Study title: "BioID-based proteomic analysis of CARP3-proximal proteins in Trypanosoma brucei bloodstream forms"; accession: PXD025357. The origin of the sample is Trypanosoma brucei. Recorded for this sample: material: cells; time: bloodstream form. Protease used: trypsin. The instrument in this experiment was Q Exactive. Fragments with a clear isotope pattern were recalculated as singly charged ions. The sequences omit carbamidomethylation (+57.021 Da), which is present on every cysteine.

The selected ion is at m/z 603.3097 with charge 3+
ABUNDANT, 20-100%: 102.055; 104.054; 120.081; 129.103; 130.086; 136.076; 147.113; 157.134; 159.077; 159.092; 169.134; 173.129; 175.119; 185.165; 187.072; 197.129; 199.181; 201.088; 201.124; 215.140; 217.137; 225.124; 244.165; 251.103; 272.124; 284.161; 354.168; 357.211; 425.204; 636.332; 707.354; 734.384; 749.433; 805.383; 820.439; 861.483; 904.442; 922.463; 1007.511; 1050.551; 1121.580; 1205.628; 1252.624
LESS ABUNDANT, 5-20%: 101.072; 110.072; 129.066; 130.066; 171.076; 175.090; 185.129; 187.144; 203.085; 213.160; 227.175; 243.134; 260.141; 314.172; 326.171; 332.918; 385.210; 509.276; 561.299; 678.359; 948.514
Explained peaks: a1 (102.055), immonium M (104.054), y1-H2O (129.103), y1-NH3 (130.086), y1 (147.113), a2 (215.140), b2-H2O (225.124), b2 (243.134), int LEA (314.172), b3-H2O (354.168), b4-H2O (425.204), y10^2+ (561.299), y5 (636.332), y6 (749.433), y9 (1050.551), y10 (1121.580), y11 (1252.624)
Proposed sequence: ELEAIMASDVITEMKK
Confidence: 0.90
Mods: none; Elemental formula: C77H134N18O27S2; Theoretical neutral mass: 1806.9107 Da; Bond coverage: 7 of 15; Protein: Immunodominant antigen, putative (Tb07.5F10.700, Q57UM8); Location: 721-736; Measured neutral mass: 1806.907 Da